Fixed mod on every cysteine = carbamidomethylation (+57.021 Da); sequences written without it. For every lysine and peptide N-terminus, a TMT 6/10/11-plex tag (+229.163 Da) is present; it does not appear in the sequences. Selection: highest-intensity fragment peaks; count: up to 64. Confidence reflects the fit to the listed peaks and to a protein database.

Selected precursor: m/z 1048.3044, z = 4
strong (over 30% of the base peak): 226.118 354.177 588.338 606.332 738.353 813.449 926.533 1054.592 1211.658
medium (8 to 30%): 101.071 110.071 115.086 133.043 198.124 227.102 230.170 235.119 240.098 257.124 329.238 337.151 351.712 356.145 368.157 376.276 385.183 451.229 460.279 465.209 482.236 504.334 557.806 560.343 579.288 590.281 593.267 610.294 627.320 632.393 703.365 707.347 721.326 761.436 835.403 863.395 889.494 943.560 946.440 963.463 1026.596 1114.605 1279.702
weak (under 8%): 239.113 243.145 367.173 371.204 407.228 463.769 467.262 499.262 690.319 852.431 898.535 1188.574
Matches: {"VMQPQLQPQPQQQQQPQPQQQQQPPQQEQQK": 0.90}
Mods: only the fixed ones; Molecular formula: C173[13C]8H291N53[15N]2O57S; Mass error: +9.4 ppm; Matched intensity: 70%; Cleavages seen: 14 of 30; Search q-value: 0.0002; Species: Rattus norvegicus; Precursor neutral mass: 4189.188 Da; Order not shown by the fragments: P4-Q5, P8-Q9, P10-Q23, P25-Q26
Fragment ions: 376.276: y1, 504.334: y2, 632.393: y3, 761.436: y4, 889.494: y5, 1114.605: y7, 557.806: y7++, 1211.658: y8, 606.332: y8++, 329.238: b1, 460.279: b2, 588.338: b3, 813.449: b5, 926.533: b6, 1054.592: b7, 1279.702: b9, 560.343: a3, 898.535: a6, 1026.596: a7, 198.124: int QP-CO, 226.118: int QP, 257.124: int QQ, 354.177: int QPQ, 385.183: int QQQ, 451.229: int QPQP, 467.262: int QPQL, 482.236: int QPQQ, 579.288: int PQPQQ, 610.294: int PQQQQ, 707.347: int PQPQQQ, 738.353: int PQQQQQ, 101.071: imm. Q, 230.170: whole tag

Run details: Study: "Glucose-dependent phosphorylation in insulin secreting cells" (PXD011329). Organism of origin: Rattus norvegicus. Sample conditions: strain: INS-1E; material: cell lysate; medium: Krebs-Ringer bicarbonate HEPES buffer; extract: TiO2 phosphopeptide-enriched; multiplexed conditions: high glucose 16.7 mM and low glucose 2.5 mM at 5, 30 and 60 min. Digestion enzyme: trypsin. Recorded on LTQ Orbitrap Elite.